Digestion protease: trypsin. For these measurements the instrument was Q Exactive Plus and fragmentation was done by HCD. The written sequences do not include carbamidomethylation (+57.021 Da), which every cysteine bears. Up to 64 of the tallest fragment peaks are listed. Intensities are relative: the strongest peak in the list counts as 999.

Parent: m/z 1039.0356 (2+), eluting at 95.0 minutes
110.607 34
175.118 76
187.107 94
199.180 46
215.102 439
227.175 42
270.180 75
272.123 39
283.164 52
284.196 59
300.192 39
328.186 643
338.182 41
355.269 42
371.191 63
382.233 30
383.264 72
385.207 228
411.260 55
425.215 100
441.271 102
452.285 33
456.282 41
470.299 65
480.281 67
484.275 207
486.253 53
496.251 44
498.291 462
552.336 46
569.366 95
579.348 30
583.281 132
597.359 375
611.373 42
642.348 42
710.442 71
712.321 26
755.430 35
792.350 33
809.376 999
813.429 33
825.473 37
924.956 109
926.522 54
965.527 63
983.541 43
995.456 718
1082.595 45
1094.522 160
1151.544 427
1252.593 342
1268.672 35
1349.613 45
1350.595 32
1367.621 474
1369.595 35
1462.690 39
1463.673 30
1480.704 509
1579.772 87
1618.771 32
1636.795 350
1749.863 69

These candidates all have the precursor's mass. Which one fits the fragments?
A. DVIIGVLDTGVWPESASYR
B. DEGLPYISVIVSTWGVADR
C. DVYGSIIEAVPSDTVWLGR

A, namely DVIIGVLDTGVWPESASYR. Series b and y, matched ions: 25 for A, 1 for B and 2 for C.

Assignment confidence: 99%
Fragment matches: 809.376 y7+ | 995.456 y8+ | 328.186 b3+ | 1480.704 y13+ | 1367.621 y12+ | 498.291 b5+ | 215.102 b2+ | 1151.544 y10+ | 597.359 b6+ | 1636.795 y15+ | 1252.593 y11+ | 385.207 int(GVLD) | 1094.522 y9+ | 583.281 y5+ | 441.271 b4+ | 425.215 y3+ | 569.366 a6+ | 187.107 a2+ | 1579.772 y14+ | 175.118 y1+ | 270.180 int(IGV) | 383.264 int(VIIG) | 710.442 b7+ | 1749.863 y16+ | 480.281 b5-H2O+ | 470.299 a5+ | 965.527 b10-H2O+ | 284.196 int(IIG) | 926.522 b9+ | 199.180 int(II-CO) | 1349.613 y12-H2O+ | 496.251 y4+ | 983.541 b10+ | 227.175 int(II) | 338.182 y2+ | 1462.690 y13-H2O+ | 300.192 a3+ | 825.473 b8+ | 792.350 y7-NH3+ | 1350.595 y12-NH3+ | 1618.771 y15-H2O+ | 1463.673 y13-NH3+ | 579.348 b6-H2O+ | 712.321 y6+